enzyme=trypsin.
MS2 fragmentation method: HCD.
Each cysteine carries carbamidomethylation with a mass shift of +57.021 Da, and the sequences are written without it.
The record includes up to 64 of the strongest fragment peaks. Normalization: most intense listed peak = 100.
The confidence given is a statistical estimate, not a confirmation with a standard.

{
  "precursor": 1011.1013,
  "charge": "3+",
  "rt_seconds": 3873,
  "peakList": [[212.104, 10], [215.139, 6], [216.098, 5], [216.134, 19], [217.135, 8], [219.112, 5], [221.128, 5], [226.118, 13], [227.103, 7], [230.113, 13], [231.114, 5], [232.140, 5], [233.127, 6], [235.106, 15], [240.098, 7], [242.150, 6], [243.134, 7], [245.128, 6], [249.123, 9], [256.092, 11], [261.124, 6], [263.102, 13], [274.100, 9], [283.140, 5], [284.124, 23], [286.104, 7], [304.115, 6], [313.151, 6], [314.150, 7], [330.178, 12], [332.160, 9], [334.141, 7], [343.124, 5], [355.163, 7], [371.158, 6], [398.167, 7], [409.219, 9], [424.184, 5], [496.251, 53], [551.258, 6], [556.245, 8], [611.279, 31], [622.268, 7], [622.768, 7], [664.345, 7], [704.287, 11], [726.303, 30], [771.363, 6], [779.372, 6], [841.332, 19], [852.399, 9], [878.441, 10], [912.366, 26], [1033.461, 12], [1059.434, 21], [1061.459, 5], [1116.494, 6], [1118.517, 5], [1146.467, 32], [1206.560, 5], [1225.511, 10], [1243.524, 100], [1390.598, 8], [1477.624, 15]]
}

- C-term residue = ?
  Arginine [R].

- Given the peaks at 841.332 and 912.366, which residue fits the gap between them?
  Gap 71.034: alanine (A), residue mass 71.037.

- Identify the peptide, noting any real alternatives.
  SKNPADSAFDFTSDASFPSFADDDSSFR, firm, 99%

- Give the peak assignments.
    409.22 y3
  496.25 y4
  611.28 y5
  726.30 y6
  841.33 y7
  912.37 y8
  1059.43 y9
  1146.47 y10
  1243.52 y11
  622.27 y11^2
  1390.60 y12
  1477.62 y13
  216.13 b2
  330.18 b3
  771.36 b8
  1033.46 b10
  1225.51 y11-H2O
  313.15 b3-NH3
  212.10 int(NP)
  217.14 int(FP-CO)
  219.11 int(AF)
  221.13 int(FT-CO)
  231.11 int(FT-H2O)
  235.11 int(SF)
  245.13 int(FP)
  249.12 int(FT)
  263.10 int(FD)
  283.14 int(NPA)
  284.12 int(PAD)
  286.10 int(TSD-H2O)
  304.12 int(TSD)
  314.15 int(SFP-H2O)
  332.16 int(SFP)
  334.14 int(AFD)
  371.16 int(PADS)
  398.17 int(NPAD)
  622.77 y11^2 isotope

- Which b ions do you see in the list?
  b2, b3, b8 and b10.

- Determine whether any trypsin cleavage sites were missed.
  1, located after K2.